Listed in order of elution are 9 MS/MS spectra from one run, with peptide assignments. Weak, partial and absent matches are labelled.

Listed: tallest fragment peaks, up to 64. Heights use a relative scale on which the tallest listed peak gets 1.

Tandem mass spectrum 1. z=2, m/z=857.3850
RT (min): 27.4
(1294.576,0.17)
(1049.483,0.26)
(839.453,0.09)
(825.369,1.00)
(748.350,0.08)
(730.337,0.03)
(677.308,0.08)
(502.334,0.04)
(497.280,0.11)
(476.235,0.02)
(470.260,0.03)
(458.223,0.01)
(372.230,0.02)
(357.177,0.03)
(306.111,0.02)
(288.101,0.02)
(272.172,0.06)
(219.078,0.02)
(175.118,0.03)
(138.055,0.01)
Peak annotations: y4 at 476.235, y6 +SN at 677.308, y7 +A at 748.350, y10 +GML at 1049.483, y12 +NM at 1294.576, b2 +AM(+15.99) at 219.078, b3 +S at 306.111, y4-H2O at 458.223, y7-H2O at 730.337, b3-H2O at 288.101
Candidates, best first:
#1 AM(+15.99)SLNMGMLASNEEAK at M+1 (0.90)
Calculated monoisotopic mass: 1711.7579 Da
Residues the ladder does not order: A1-M2, N5-M6, G7-L9, S11-N12, E13-K16

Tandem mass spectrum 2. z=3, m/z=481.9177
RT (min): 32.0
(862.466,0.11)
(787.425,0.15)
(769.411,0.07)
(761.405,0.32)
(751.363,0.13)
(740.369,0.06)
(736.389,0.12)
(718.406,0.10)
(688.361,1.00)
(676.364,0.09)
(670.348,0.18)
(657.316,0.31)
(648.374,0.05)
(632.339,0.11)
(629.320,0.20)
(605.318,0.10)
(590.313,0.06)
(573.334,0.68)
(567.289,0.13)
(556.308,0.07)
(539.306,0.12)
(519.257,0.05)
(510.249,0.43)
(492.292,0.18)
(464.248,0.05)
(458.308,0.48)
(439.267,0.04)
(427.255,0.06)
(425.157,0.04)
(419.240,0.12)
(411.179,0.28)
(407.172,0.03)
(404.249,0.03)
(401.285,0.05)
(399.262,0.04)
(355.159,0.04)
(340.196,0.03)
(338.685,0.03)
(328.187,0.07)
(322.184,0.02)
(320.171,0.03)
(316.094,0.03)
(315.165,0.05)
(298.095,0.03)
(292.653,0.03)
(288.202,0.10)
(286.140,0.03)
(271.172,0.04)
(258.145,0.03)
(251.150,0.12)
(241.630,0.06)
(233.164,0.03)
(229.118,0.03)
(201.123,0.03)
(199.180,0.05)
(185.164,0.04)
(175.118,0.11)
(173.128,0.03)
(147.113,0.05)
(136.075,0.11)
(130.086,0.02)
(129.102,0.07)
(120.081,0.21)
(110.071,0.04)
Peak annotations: y1 +R at 175.118, y2 +L at 288.202, y3 +L at 401.285, y4 +G at 458.308, y5 +N(+0.98) at 573.334, y6 +D at 688.361, y7 +V at 787.425, b2 +LH at 251.150, b3 +C(+57.02) at 411.179, b4 +V at 510.249, b5 +F at 657.316, y5-NH3 at 556.308, y6-H2O at 670.348, y7-H2O at 769.411, a5 at 629.320, internal-N(+0.98)GL at 286.140, internal-HC(+57.02) at 298.095, internal-C(+57.02)VF at 407.172, imm(H) at 110.071, imm(F) at 120.081
Candidates, best first:
#1 LHC(+57.02)VFVDN(+0.98)GLLR (0.99)
Calculated monoisotopic mass: 1442.7340 Da
Residues the ladder does not order: L1-H2

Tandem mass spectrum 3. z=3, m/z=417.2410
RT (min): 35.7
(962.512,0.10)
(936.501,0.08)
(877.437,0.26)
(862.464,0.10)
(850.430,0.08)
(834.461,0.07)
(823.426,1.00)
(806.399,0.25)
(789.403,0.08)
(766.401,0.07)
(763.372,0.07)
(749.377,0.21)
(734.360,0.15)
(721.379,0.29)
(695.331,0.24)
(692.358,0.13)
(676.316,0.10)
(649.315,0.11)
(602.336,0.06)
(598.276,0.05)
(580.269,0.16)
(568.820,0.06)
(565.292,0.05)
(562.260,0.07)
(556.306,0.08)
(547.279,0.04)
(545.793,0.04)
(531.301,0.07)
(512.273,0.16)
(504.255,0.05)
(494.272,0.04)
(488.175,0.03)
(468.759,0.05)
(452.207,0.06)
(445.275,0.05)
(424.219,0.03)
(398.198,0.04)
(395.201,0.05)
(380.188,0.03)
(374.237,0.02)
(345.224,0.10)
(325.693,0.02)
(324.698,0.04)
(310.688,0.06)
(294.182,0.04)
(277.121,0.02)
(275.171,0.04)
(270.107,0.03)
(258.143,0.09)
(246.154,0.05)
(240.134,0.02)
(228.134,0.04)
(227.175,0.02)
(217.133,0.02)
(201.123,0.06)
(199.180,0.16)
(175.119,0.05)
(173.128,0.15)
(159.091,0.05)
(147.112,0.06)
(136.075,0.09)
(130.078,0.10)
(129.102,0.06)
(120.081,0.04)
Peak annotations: y1 +K at 147.112, y2 +Q at 275.171, y3 +V at 374.237, y4 +A at 445.275, y7 +GLE(+21.98) at 766.401, y8 +G at 823.426, y9 +L at 936.501, y9^2 at 468.759, y10^2 +S at 512.273, y11^2 +L at 568.820, b2 +LL at 227.175, y1-H2O at 129.102, y2-NH3 at 258.143, y6-NH3 at 692.358, y7-NH3 at 749.377, y8-NH3 at 806.399, a2 at 199.180, internal-LS-CO at 173.128, internal-LS at 201.123, internal-VQ at 228.134
Candidates, best first:
#1 LLSLGGLEAVQK and a sodium ion in place of a proton (+21.982 Da), position not fixed by the fragments (0.90)

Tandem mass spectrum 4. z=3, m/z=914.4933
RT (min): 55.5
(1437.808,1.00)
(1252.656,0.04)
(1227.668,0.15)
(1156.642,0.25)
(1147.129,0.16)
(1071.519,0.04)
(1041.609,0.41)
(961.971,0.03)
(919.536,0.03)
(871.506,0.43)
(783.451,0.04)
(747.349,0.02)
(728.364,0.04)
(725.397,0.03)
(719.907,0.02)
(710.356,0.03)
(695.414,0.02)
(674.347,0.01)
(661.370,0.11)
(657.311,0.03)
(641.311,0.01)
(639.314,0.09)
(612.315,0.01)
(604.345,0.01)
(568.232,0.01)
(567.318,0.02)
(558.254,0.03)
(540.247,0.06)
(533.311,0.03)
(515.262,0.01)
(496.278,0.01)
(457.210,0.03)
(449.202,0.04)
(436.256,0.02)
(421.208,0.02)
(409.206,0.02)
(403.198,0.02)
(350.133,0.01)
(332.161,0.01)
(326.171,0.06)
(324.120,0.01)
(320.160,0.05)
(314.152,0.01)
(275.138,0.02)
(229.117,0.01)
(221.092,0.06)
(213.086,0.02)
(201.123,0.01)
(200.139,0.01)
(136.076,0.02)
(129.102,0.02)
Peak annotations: y4 at 533.311, y5 +A at 604.345, y6 +G at 661.370, y8 +PI at 871.506, y8^2 at 436.256, y10 +GL at 1041.609, y11 +N(+0.98) at 1156.642, y12 +A at 1227.668, y14 +PL at 1437.808, y15^2 +K at 783.451, y22^2 at 1147.129, b2 +YG at 221.092, b3 +V at 320.160, b4 +E at 449.202, y1-H2O at 129.102, a4 at 421.208, internal-AK at 200.139, internal-TV at 201.123, internal-PD at 213.086, internal-VE at 229.117, internal-MTV-H2O at 314.152, internal-VEP at 326.171, internal-MTV at 332.161, internal-MTVA at 403.198, internal-PDIM at 457.210, internal-PDIMT at 558.254, internal-PIGAC(+57.02)L at 612.315, imm(Y) at 136.076
Candidates, best first:
#1 YGVEPDIMTVAKPLAN(+0.98)GLPIGAC(+57.02)LLK (0.90)
Calculated monoisotopic mass: 2740.4543 Da
Residues the ladder does not order: Y1-G2, P5-A11, P13-L14, G17-L18, P19-I20, C23-K26

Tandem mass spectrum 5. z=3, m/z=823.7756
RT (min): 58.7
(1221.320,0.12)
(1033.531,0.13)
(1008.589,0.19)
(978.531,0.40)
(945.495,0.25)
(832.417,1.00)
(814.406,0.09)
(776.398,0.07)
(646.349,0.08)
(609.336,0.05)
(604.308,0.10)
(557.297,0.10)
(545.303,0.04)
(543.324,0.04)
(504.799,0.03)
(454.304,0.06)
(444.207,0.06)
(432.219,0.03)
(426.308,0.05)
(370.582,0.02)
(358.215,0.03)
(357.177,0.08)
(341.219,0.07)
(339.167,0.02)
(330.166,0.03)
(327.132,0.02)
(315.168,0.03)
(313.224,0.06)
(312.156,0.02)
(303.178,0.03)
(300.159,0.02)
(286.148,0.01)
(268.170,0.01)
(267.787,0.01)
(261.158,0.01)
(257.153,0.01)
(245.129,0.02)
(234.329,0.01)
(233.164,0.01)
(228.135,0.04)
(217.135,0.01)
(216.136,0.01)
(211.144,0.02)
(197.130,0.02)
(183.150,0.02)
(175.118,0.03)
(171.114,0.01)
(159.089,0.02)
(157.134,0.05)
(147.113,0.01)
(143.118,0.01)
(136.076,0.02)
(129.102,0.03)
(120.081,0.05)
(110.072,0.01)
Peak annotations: y1 +K at 147.113, y2 +N at 261.158, y6 at 604.308, y8 +TA at 776.398, y9^2 +S at 432.219, y11 +AV at 1033.531, b3 +QDL at 357.177, y1-H2O at 129.102, y3-NH3 at 315.168, b3-H2O at 339.167, b11-H2O^2 at 609.336, imm(H) at 110.072, imm(F) at 120.081
Candidates, best first:
#1 QDLLPFIISHASLAVSTANSAANK at M+1 (0.90)
Calculated monoisotopic mass: 2467.3071 Da
Residues the ladder does not order: Q1-L3, L4-L13, A14-V15, T17-A18, N19-A22

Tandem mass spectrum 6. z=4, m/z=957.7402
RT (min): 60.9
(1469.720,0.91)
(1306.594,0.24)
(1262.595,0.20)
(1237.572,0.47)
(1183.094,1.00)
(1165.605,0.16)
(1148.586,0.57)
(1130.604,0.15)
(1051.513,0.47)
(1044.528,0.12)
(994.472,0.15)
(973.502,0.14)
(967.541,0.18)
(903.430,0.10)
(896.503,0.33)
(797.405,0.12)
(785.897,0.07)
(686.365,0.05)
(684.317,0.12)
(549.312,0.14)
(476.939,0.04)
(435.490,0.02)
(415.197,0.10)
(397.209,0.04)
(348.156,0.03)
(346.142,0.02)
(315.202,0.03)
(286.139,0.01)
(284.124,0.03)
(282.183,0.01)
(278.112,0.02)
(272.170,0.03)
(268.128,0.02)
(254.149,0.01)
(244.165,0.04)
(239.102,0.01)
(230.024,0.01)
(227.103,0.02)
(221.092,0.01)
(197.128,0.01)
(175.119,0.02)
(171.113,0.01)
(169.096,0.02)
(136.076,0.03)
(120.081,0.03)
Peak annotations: y2 +PK at 244.165, y3 +A at 315.202, y5 +PH at 549.312, y6 +H at 686.365, y8 +PI at 896.503, y9 +A at 967.541, y13 at 1469.720, y22^2 at 1183.094, b2 +VA at 171.113, b9 at 973.502, internal-PA at 169.096, internal-GY at 221.092, internal-GYG at 278.112, internal-DAP at 284.124, internal-FEA at 348.156, internal-PALD at 397.209, imm(F) at 120.081, imm(Y) at 136.076
Candidates, best first:
#1 VALLNDFEAVGYGIPALDATDLVC(+57.02)LNDAPIHPHAPK at M+1 (0.75)
#2 VALLN(+0.98)DFEAVGYGIPALDATDLVC(+57.02)LNDAPIHPHAPK (0.15)

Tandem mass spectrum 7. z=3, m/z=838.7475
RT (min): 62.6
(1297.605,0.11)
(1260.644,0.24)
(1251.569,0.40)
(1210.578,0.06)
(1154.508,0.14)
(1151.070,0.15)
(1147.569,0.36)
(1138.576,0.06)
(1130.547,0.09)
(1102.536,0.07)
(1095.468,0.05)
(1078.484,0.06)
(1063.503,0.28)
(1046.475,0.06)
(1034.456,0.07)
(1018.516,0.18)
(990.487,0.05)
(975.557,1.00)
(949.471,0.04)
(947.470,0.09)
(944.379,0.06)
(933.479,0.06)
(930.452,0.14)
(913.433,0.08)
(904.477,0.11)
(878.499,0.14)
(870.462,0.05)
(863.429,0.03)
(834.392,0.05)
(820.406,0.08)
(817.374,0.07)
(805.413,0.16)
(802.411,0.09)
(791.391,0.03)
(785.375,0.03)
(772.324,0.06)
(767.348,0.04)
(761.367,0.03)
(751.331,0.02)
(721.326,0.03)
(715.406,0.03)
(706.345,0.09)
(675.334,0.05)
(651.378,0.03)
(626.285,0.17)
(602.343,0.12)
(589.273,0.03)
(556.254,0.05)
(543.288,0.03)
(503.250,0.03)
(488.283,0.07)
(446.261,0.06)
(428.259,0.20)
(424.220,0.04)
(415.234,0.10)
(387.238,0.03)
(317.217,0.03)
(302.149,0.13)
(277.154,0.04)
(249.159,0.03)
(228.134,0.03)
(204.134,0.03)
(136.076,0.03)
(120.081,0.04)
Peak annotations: y4 at 556.254, y6 +TD at 772.324, y8 +GD at 944.379, y10 +PI at 1154.508, y11 +P at 1251.569, y11^2 at 626.285, b9 at 817.374, b10 +I at 930.452, b10-NH3 at 913.433, b12-H2O at 1130.547, internal-GIG at 228.134, imm(F) at 120.081, imm(Y) at 136.076
Candidates, best first:
#1 NFGIGGDGVIFALPPIGDTDYSMR at M+2 (0.90)
Calculated monoisotopic mass: 2511.2104 Da
Residues the ladder does not order: N1-V9, F11-L13, P15-I16, G17-D18, T19-D20, Y21-R24

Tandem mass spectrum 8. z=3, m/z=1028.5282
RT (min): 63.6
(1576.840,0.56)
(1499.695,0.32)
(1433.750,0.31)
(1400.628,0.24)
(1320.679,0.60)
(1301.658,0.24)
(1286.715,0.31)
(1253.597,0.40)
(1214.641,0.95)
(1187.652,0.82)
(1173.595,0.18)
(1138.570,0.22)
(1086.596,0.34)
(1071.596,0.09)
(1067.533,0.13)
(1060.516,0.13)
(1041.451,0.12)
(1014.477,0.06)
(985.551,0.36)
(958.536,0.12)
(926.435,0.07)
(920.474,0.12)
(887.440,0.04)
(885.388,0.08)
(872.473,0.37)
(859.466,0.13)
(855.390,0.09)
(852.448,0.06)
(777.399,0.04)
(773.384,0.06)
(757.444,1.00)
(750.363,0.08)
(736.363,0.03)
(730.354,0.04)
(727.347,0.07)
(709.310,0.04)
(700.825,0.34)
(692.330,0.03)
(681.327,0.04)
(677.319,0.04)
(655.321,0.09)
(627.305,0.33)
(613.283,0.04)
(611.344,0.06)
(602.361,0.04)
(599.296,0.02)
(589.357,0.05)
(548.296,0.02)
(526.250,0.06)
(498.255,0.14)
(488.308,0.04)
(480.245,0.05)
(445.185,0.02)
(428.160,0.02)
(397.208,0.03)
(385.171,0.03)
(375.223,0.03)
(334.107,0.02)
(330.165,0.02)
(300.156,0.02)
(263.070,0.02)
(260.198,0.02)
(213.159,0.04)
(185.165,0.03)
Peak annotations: y7 at 859.466, y8 +V at 958.536, y13 at 1576.840, y21^2 at 1214.641, b4 at 445.185, b6 +PI at 655.321, b4-NH3 at 428.160
Candidates, best first:
#1 LGC(+57.02)NPIPGIEEVNIFKDDIVINFVNPR at M+1 (0.55)

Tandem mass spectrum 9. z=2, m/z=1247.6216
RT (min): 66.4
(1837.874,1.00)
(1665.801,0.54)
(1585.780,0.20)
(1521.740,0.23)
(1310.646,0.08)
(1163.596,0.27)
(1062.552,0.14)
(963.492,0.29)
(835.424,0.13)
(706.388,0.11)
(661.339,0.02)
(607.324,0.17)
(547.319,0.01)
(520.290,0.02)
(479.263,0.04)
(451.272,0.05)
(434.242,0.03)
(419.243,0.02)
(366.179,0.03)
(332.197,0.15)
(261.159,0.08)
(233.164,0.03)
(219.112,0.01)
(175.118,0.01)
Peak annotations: y1 +R at 175.118, y3 +ML at 419.243, y4 +T at 520.290, y5 +S at 607.324, y6 +V at 706.388, y7 +E at 835.424, y8 +Q at 963.492, y9 +V at 1062.552, y10 +T at 1163.596, y11 +M(+15.99) at 1310.646, y13 +FQ at 1585.780, b2 +LF at 261.159, b3 +A at 332.197, b4 +F at 479.263, y17-CH4SO at 1837.874, a2 at 233.164, a4 at 451.272, internal-FA at 219.112, internal-FAF at 366.179
Candidates, best first:
#1 LFAFIGDGSFQM(+15.99)TVQEVSTMLR at M+1 (0.90)
Calculated monoisotopic mass: 2492.2080 Da
Residues the ladder does not order: L1-F2, I5-S9, F10-Q11, M20-L21

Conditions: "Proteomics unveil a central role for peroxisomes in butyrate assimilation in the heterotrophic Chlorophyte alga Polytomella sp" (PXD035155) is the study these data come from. Sample: Polytomella sp. SAG 198.80. Recorded for this sample: strain: SAG 198.80; material: cells; medium: HBP medium with butyrate (1 gC/L); time: exponential growth phase. The sample was digested using trypsin. Spectra were acquired on Q Exactive HF.